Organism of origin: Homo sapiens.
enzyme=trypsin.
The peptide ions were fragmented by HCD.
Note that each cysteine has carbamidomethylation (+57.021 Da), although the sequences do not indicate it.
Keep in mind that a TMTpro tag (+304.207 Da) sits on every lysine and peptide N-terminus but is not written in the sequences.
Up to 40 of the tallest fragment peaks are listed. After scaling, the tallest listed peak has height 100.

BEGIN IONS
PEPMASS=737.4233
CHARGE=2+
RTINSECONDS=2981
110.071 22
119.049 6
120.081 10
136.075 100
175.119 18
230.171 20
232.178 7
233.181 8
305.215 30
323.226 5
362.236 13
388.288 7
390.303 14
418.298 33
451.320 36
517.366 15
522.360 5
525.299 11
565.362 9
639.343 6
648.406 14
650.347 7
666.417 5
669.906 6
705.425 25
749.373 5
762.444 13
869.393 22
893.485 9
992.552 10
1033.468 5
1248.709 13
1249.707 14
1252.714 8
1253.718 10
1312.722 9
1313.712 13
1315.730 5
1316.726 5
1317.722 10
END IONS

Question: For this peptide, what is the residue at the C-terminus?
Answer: Lysine, K.

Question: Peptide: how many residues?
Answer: 7 amino acid residues.

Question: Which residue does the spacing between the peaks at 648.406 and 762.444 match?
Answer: The separation is 114.038, consistent with asparagine (N) at residue mass 114.043.

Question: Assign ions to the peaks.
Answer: y1+ at 451.32, y2+ at 565.36, b1+ at 418.30, b2+ at 517.37, b3+ at 648.41, b4+ at 762.44, y5-CH4SO+ at 893.49, y6-CH4SO+ at 992.55, a1+ at 390.30, parent-CH4SO++ at 705.43, intact tag at 305.22

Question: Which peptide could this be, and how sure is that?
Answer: IVMNM[Oxidation]NK (very high)

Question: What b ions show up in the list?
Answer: b1, b2, b3 and b4.

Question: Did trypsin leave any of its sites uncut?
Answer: No missed cleavages.